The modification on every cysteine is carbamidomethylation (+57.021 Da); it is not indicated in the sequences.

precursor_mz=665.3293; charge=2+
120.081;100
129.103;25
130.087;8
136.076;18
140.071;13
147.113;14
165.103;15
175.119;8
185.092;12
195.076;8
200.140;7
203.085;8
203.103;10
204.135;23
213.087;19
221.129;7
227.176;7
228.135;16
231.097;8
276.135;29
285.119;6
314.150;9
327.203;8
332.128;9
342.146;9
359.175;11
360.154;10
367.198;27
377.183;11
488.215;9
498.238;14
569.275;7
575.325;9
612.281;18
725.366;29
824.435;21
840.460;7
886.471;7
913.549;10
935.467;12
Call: ETFQVLNMYGK (0.99)
Modifications: none; Chemical formula: C60H92N14O18S; Share of listed intensity explained: 75%; Backbone bonds with an ion: 8 of 10; Species: Homo sapiens; Measured neutral mass: 1328.644 Da; Order not fixed by the main ion series: E1-T2, F3-Q4
Peak labels:
120.081: imm(F)
129.103: y1-H2O
130.087: y1-NH3
136.076: imm(Y)
147.113: y1
200.140: int(QV-CO)
203.103: a2
204.135: y2
213.087: b2-H2O
228.135: int(QV)
231.097: b2
276.135: int(FQ)
327.203: int(VLN)
359.175: int(LNM)
360.154: b3-H2O
367.198: y3
377.183: int(TFQ)
488.215: b4-H2O
498.238: y4
612.281: y5
725.366: y6
824.435: y7
935.467: y8-NH3

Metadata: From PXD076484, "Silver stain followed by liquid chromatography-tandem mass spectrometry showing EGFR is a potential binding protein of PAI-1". The sample was prepared from Homo sapiens. The sample: strain: Panc-1; material: pancreatic ductal adenocarcinoma cells; treatment: pull-down with bait Flag-PAI-1; extract: anti-Flag immunoprecipitate. Protein digestion was performed with trypsin. Acquisition: HCD on Q Exactive Plus.